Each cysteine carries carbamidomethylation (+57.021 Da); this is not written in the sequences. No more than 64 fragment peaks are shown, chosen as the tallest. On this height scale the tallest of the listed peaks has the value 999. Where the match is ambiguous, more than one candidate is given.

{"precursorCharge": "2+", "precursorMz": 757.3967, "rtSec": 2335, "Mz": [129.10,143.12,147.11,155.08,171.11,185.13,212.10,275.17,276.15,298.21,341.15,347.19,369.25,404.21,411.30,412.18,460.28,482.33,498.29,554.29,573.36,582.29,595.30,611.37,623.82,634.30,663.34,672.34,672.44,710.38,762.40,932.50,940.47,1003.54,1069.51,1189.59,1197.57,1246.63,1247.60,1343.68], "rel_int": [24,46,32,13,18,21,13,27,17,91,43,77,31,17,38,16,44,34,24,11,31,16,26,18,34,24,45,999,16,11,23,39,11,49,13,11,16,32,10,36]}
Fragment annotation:
| m/z | ion |
|---|---|
| 672.34 | y14^2 |
| 1003.54 | y10 |
| 143.12 | a2 |
| 663.34 | y14-18^2 |
| 341.15 | internal-PGGE |
| 932.50 | y9 |
| 1343.68 | y14 |
| 623.82 | y13^2 |
| 147.11 | y1 |
| 1246.63 | y13 |
| 275.17 | y3 |
| 595.30 | y12^2 |
| 129.10 | y1-18 |
| 634.30 | y6 |
| 762.40 | y7 |
| 171.11 | b2 |
| 404.21 | y4 |
| 412.18 | internal-PGGEA |
| 582.29 | b7 |
| 212.10 | internal-PGG |
| 155.08 | internal-PG |
| 554.29 | a7 |
First choice: GLPGGEAGLKTEEGAK
Match probability: 99%
Runners-up: nothing close
Modified residues: none
Elemental formula: C64H108N18O24
Mass error: +0.3 ppm
Measured neutral mass: 1512.779 Da
Order taken from the database: G1-L2, G5-E6, G8-L9, T11-E12, G14-A15

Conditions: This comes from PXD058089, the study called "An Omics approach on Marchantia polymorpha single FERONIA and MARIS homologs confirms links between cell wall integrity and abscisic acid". Source organism: Marchantia polymorpha. Sample conditions: run type: fraction series; material: thallus with rhizoids; pooled conditions: Tak-1, Tak-2, Mpfer-1, Mpmri-1; extract: strong cation exchange fractionation; fraction: SCX fraction 7. The digest was prepared with trypsin. Acquisition: HCD on Q Exactive Plus.